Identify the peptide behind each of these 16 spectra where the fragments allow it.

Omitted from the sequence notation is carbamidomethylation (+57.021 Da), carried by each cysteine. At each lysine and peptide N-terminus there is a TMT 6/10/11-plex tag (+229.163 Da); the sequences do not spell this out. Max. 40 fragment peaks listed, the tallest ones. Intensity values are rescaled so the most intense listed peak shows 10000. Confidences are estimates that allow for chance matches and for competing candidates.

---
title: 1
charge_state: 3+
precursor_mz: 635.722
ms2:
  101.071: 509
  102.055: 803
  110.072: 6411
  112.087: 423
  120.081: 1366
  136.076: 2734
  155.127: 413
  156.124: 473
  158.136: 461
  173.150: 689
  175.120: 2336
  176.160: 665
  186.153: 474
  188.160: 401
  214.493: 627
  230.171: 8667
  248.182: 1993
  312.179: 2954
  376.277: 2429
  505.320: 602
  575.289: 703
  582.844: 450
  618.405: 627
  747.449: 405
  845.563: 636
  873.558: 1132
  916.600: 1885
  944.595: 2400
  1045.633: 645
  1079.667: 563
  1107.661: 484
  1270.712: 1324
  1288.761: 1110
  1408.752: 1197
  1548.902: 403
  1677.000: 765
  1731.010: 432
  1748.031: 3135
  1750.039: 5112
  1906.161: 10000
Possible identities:
1. SEEIKIELEK [0.90]
Modifications: only the fixed ones
Formula: C77[13C]12H152N15[15N]3O26
Cleavages seen: 6 of 9
Protein match: HAUS augmin-like complex subunit 1 (HAUS1, Q96CS2)
Protein's organism: Homo sapiens
Precursor neutral mass: 1904.144 Da
Peak labels:
102.055  immonium E
230.171  whole tag
376.277  y1
505.320  y2
575.289  b3
618.405  y3
747.449  y4
1045.633  b5

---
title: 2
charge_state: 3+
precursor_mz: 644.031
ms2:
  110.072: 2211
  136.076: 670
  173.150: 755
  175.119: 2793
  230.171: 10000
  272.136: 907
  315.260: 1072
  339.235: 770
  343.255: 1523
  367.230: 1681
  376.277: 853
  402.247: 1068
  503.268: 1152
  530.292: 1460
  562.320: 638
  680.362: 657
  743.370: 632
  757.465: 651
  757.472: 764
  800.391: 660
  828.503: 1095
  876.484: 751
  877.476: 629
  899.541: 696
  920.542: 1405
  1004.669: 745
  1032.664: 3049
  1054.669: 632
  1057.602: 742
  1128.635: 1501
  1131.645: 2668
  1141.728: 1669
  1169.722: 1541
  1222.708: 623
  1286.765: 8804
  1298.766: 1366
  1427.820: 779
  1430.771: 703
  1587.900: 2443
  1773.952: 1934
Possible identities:
1. DASPNQVAEKVASR [0.60]
Precursor neutral mass: 1929.071 Da
Peak labels:
175.119  y1
230.171  whole tag
503.268  b3
1427.820  y11

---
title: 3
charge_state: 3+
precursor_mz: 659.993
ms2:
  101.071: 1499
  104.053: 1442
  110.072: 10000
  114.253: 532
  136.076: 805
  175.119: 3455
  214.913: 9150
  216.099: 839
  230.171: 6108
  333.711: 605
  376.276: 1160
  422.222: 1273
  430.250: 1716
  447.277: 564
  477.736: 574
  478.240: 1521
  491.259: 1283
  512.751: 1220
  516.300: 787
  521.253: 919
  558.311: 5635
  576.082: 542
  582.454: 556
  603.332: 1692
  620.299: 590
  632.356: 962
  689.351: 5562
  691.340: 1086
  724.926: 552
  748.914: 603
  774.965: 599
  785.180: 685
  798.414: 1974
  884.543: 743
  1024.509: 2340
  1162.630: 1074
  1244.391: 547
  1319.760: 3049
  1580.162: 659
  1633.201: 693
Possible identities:
1. AEQMHQSFVAETSQR [0.99]
Modifications: only the fixed ones
Formula: C80[13C]4H133N24[15N]O28S
Cleavages seen: 9 of 14
Protein match: Centromere protein F (CENPF, P49454)
Protein's organism: Homo sapiens
Precursor neutral mass: 1976.957 Da
Peak labels:
101.071  immonium Q
104.053  immonium M
110.072  immonium H
175.119  y1
216.099  QS internal
230.171  whole tag
430.250  b2
477.736  b6(2+)
491.259  y4
521.253  b7(2+)
558.311  b3
620.299  y5
689.351  b4
691.340  y6
1024.509  y9

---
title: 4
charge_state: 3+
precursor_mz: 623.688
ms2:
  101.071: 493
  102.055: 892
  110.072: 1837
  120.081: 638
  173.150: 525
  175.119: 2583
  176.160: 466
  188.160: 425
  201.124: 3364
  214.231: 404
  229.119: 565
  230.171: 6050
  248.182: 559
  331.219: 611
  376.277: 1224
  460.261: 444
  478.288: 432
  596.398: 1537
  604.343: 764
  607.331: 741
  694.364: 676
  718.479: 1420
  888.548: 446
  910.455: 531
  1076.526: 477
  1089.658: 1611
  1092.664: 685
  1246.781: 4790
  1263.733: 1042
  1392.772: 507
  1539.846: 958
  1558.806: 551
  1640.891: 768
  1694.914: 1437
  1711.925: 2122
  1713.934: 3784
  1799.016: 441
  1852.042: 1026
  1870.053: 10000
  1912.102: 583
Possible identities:
1. TFESSQIESVKR [0.90]
Modifications: only the fixed ones
Formula: C76[13C]8H139N19[15N]2O26
Cleavages seen: 6 of 11
Protein match: Zinc finger CCCH domain-containing protein 13 (ZC3H13, Q5T200)
Protein's organism: Homo sapiens
Precursor neutral mass: 1868.042 Da
Peak labels:
101.071  immonium Q
102.055  immonium E
120.081  immonium F
175.119  y1
230.171  whole tag
331.219  b1
478.288  b2
607.331  b3
694.364  b4
718.479  y4

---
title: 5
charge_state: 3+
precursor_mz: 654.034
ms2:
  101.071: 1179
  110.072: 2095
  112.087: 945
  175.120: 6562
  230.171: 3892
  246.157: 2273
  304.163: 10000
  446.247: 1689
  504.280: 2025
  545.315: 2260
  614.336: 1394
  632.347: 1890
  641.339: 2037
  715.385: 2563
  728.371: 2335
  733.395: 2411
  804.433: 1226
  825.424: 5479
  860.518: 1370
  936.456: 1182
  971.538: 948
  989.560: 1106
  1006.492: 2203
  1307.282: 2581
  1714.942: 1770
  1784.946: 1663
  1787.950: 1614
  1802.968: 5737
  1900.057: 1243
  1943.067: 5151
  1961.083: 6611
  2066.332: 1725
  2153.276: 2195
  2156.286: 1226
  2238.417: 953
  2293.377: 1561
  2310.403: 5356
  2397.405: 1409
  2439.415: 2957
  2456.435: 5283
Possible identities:
1. REEVVEEGAKEAR [0.90]
Modifications: only the fixed ones
Formula: C77[13C]8H144N22[15N]2O28
Cleavages seen: 4 of 12
Protein match: Microtubule-associated protein 1A (MAP1A, P78559)
Protein's organism: Homo sapiens
Precursor neutral mass: 1959.080 Da
Peak labels:
112.087  immonium R-17
175.120  y1
230.171  whole tag
246.157  y2
860.518  y6
971.538  b6
989.560  y7
1714.942  b11

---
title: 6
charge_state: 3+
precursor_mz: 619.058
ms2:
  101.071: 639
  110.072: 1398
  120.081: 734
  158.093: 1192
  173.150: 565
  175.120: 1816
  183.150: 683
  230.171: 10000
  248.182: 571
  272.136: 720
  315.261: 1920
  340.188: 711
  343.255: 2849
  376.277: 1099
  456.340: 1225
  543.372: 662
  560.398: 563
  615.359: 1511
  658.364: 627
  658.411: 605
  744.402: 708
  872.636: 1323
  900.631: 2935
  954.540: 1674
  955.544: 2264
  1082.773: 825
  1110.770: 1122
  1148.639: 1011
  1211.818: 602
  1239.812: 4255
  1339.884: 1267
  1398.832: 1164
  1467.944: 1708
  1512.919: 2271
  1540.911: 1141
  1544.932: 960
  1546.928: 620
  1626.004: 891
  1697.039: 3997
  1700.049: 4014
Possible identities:
1. ILSKPIEVQVGGR at M+1 [0.90]
Modifications: only the fixed ones
Formula: C78[13C]8H150N20[15N]2O22
Cleavages seen: 7 of 12
Precursor neutral mass: 1854.152 Da (M+1 peak)
Peak labels:
101.071  immonium Q
158.093  y1-17
175.120  y1
230.171  whole tag
272.136  y3-17
315.261  a1
340.188  PIE internal
343.255  b1
456.340  b2
543.372  b3
615.359  y6
744.402  y7
872.636  a4
900.631  b4
954.540  y9
955.544  y9 iso1
1082.773  a6
1110.770  b6
1211.818  a7
1239.812  b7
1398.832  y11

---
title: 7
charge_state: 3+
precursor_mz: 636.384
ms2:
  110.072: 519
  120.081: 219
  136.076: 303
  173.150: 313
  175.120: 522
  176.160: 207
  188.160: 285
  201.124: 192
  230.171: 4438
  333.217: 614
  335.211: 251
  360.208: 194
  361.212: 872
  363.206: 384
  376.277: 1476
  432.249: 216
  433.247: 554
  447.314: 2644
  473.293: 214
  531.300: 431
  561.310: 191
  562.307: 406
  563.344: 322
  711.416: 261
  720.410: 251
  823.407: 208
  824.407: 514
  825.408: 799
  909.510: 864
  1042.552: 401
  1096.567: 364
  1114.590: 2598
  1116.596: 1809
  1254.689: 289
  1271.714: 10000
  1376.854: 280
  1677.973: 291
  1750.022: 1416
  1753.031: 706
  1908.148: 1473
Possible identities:
1. SVDVSKLGASEK [0.90]
Modifications: only the fixed ones
Formula: C75[13C]12H150N17[15N]3O26
Cleavages seen: 3 of 11
Protein match: DnaJ homolog subfamily C member 1 (DNAJC1, Q96KC8)
Protein's organism: Homo sapiens
Precursor neutral mass: 1906.130 Da
Peak labels:
230.171  whole tag
376.277  y1
531.300  b3
720.410  y5
1376.854  y9

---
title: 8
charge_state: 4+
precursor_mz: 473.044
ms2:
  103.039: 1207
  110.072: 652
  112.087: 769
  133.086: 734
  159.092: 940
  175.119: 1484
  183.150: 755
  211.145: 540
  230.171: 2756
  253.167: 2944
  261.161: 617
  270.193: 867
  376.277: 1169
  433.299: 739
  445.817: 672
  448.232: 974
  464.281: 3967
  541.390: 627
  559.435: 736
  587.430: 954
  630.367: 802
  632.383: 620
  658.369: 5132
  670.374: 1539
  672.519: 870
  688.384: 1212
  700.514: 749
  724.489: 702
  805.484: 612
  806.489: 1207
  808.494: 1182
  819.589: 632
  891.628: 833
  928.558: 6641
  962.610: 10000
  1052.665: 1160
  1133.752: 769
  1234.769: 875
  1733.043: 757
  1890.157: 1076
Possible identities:
1. KLFDIRPIWSR [0.99]
Modifications: only the fixed ones
Formula: C84[13C]8H147N21[15N]2O19
Cleavages seen: 6 of 10
Protein match: General transcription factor 3C polypeptide 5 (GTF3C5, Q9Y5Q8)
Protein's organism: Homo sapiens
Precursor neutral mass: 1888.147 Da
Peak labels:
112.087  immonium R-17
159.092  immonium W
175.119  y1
183.150  PI-28 internal
211.145  PI internal
230.171  whole tag
261.161  LF internal
270.193  IR internal
448.232  y3
464.281  y7(2+)
559.435  a1
587.430  b1
658.369  y5
672.519  a2
700.514  b2
819.589  a3
962.610  b4

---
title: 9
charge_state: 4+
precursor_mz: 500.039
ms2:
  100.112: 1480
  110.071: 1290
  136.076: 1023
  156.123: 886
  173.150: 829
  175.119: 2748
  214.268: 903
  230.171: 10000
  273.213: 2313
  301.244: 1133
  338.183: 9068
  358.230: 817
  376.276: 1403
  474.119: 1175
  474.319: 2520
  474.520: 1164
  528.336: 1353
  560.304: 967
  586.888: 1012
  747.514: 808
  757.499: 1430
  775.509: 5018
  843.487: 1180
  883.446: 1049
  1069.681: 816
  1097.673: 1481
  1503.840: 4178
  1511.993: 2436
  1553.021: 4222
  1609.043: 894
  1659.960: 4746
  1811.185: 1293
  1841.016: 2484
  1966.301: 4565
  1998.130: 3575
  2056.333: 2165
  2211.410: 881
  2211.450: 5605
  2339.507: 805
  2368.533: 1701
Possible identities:
1. TKSPPQPPRPDYR [0.90]
Modifications: only the fixed ones
Formula: C84[13C]8H147N23[15N]2O24
Cleavages seen: 4 of 12
Protein match: SH2 domain-containing adapter protein B (SHB, Q15464)
Protein's organism: Homo sapiens
Precursor neutral mass: 1996.127 Da
Peak labels:
136.076  immonium Y
175.119  y1
230.171  whole tag
338.183  y2
747.514  a3
757.499  b3-18
775.509  b3
883.446  y7-17
1069.681  a6
1097.673  b6
1659.960  b11

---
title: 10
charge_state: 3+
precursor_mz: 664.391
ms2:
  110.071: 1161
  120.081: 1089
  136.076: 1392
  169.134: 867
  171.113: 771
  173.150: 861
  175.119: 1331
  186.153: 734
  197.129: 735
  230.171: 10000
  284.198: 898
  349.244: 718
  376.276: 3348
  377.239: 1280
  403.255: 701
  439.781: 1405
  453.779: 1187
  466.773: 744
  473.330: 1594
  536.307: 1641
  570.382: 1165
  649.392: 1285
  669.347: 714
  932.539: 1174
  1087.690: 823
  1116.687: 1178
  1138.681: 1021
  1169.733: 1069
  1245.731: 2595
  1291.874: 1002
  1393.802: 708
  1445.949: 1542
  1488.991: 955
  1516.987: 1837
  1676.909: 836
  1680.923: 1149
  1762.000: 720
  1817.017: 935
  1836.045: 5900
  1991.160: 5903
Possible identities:
1. FYEQFSKNIK [0.90]
Modifications: only the fixed ones
Formula: C86[13C]12H150N17[15N]3O23
Cleavages seen: 3 of 9
Protein match: Heat shock protein HSP 90-alpha (HSP90AA1, P07900)
Protein's organism: Homo sapiens
Precursor neutral mass: 1990.151 Da
Peak labels:
120.081  immonium F
136.076  immonium Y
230.171  whole tag
349.244  a1
376.276  y1
377.239  b1
669.347  b3
1991.160  precursor

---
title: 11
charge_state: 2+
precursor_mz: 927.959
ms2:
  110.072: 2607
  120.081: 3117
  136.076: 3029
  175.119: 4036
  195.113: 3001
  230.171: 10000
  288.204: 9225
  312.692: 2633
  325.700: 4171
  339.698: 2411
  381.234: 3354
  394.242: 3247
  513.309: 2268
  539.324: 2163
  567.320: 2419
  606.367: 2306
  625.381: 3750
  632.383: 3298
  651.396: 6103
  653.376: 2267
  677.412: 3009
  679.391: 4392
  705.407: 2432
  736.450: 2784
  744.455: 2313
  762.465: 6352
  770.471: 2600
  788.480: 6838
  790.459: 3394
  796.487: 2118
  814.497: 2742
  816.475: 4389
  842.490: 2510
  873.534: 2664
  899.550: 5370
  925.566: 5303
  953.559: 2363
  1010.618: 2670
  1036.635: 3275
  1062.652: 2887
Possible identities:
1. DSLLQDGEFSMDLR [0.60]
2. TEM[Oxidation]QDNTYPEILR [0.05]
Precursor neutral mass: 1853.903 Da
Peak labels under the best match:
120.081  immonium F
175.119  y1
230.171  whole tag
288.204  y2

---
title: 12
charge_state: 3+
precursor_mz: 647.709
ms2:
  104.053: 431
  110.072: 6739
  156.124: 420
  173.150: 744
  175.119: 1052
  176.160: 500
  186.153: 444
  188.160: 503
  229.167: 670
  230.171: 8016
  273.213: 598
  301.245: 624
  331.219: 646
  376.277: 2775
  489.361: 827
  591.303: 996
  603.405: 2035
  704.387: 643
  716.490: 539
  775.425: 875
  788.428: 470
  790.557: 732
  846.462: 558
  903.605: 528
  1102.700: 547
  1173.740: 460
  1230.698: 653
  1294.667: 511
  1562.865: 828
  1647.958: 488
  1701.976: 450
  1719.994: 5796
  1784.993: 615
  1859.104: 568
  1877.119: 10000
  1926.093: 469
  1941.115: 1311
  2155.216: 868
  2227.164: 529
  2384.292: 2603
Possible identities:
1. TMELAAQSM[Oxidation]KK [0.90]
Modifications: oxidation on M9
Formula: C75[13C]12H152N17[15N]3O24S2
Cleavages seen: 6 of 10
Protein match: Charged multivesicular body protein 4a (CHMP4A, Q9BY43)
Protein's organism: Homo sapiens
Precursor neutral mass: 1940.105 Da
Peak labels:
104.053  immonium M
230.171  whole tag
331.219  b1
376.277  y1
591.303  b3
704.387  b4
775.425  b5
846.462  b6
903.605  y4-64
1102.700  y6-64
1173.740  y7-64
1941.115  precursor

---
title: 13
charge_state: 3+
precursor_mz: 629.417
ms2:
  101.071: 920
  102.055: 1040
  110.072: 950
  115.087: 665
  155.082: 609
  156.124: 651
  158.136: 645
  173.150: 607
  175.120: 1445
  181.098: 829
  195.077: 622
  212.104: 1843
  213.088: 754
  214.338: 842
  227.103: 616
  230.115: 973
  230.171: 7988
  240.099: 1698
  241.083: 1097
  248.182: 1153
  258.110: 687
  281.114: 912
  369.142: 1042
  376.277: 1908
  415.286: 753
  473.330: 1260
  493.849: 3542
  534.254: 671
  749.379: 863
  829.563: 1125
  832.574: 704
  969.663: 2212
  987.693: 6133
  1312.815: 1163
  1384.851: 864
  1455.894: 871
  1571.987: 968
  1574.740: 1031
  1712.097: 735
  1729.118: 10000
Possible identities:
1. ANVGAGKKPK [0.60]
Precursor neutral mass: 1885.229 Da
Peak labels:
230.171  whole tag
376.277  y1
473.330  y2

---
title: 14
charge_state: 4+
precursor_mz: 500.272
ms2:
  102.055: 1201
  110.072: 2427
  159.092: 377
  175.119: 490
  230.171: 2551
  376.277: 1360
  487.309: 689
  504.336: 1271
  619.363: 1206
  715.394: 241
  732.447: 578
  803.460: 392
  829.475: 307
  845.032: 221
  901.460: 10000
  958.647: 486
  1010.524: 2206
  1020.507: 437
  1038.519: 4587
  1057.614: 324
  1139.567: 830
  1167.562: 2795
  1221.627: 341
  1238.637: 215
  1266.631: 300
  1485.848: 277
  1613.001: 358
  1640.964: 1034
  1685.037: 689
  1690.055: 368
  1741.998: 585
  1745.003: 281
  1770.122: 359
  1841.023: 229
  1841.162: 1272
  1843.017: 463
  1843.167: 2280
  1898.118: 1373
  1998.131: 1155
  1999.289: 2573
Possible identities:
1. RAEEADHEVLDQK [0.99]
Modifications: only the fixed ones
Formula: C79[13C]8H142N22[15N]2O29
Cleavages seen: 8 of 12
Protein match: Golgin subfamily B member 1 (GOLGB1, Q14789)
Protein's organism: Homo sapiens
Precursor neutral mass: 1997.059 Da
Peak labels:
102.055  immonium E
110.072  immonium H
230.171  whole tag
376.277  y1
487.309  y2-17
504.336  y2
619.363  y3
715.394  b4
732.447  y4
901.460  b6
1010.524  a7
1020.507  b7-18
1038.519  b7
1139.567  a8
1167.562  b8
1238.637  a9
1266.631  b9

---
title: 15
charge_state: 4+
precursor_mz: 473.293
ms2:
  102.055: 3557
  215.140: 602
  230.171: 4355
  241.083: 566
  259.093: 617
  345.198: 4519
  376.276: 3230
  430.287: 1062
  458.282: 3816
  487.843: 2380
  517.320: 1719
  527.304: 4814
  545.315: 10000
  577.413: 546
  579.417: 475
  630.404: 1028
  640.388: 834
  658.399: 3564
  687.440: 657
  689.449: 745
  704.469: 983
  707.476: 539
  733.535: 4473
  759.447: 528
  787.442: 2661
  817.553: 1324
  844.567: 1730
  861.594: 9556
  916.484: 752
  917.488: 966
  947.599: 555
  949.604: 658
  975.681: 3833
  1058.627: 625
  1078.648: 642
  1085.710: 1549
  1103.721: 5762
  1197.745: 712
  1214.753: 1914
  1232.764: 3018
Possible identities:
1. DLSLEEIQKK [0.99]
Modifications: only the fixed ones
Formula: C76[13C]12H151N16[15N]3O25
Cleavages seen: 9 of 9
Precursor neutral mass: 1889.143 Da
Peak labels:
102.055  immonium E
230.171  whole tag
241.083  EE-18 internal
259.093  EE internal
345.198  b1
376.276  y1
430.287  a2
458.282  b2
487.843  y4(2+)
517.320  a3
527.304  b3-18
545.315  b3
630.404  a4
640.388  b4-18
658.399  b4
733.535  y2
759.447  a5
787.442  b5
844.567  y3-17
861.594  y3
916.484  b6
1085.710  y5-18
1103.721  y5
1214.753  y6-18
1232.764  y6

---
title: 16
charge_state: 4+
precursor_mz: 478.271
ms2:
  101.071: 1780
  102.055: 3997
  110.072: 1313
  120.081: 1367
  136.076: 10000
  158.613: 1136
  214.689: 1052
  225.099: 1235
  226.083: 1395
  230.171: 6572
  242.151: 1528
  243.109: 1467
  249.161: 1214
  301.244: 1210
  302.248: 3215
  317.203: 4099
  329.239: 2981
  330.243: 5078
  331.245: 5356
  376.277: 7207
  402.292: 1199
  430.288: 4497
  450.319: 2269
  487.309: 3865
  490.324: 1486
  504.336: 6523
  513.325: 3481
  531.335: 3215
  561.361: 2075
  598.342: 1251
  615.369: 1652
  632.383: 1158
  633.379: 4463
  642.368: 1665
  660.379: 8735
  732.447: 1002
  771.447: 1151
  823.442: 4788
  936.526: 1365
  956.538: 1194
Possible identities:
1. SLTEYLQNVEQK [0.99]
Modifications: only the fixed ones
Formula: C79[13C]8H142N18[15N]2O27
Cleavages seen: 10 of 11
Protein match: Kinesin-1 heavy chain (KIF5B, P33176)
Protein's organism: Homo sapiens
Precursor neutral mass: 1909.055 Da
Peak labels:
101.071  immonium Q
102.055  immonium E
136.076  immonium Y
230.171  whole tag
242.151  LQ internal
243.109  QN internal
317.203  b1
376.277  y1
402.292  a2
430.288  b2
487.309  y2-17
504.336  y2
513.325  b3-18
531.335  b3
615.369  y3-18
632.383  a4
633.379  y3
642.368  b4-18
660.379  b4
732.447  y4
823.442  b5
936.526  b6
956.538  y6-18

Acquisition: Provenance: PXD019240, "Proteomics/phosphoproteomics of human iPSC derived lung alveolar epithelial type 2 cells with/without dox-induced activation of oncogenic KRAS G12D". The sample analysed here came from Homo sapiens. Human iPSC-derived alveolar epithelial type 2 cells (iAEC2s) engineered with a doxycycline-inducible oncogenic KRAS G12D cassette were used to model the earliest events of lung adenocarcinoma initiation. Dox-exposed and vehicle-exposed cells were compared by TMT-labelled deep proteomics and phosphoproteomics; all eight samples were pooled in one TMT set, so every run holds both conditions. enzyme=trypsin. Mass spectrometer: Q Exactive HF-X. Note that fragments of known charge are reported as if singly charged.